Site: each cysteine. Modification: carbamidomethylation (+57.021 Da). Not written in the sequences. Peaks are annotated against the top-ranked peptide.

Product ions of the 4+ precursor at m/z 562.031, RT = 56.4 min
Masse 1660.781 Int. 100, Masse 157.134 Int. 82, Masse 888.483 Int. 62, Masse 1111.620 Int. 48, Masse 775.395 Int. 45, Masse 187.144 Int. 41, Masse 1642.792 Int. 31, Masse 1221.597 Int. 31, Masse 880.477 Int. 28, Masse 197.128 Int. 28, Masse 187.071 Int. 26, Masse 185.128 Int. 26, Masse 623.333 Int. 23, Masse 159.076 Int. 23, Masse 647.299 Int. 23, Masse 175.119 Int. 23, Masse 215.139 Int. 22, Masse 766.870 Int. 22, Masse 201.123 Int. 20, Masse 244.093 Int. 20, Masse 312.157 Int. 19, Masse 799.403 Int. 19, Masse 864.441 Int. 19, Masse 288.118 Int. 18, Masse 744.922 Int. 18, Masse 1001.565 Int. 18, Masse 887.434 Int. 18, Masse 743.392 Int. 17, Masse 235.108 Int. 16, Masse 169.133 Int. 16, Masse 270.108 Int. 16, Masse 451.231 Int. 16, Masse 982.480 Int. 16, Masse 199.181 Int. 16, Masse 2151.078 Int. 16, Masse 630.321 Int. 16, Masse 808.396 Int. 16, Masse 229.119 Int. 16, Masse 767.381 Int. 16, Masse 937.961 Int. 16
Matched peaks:
- 1660.781: y13
- 887.434: y14++
- 937.961: y15++
- 185.128: b2
- 157.134: a2
- 270.108: internal GET-H2O
- 288.118: internal GET
Peptide call: ALGETIEEEYKDNLHQLS(fo)K
How sure: 0.30
Competing matches: another sequence or form [0.70]
Neutral mass: 2244.095 Da

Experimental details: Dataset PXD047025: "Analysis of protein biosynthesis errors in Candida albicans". The sample under study is from Candida albicans. Experimental condition: strain: T0; genotype: wild type; material: cells; medium: YPD; time: exponential phase (OD 1.0-1.5). Digested with trypsin. The instrument in this experiment was Q Exactive.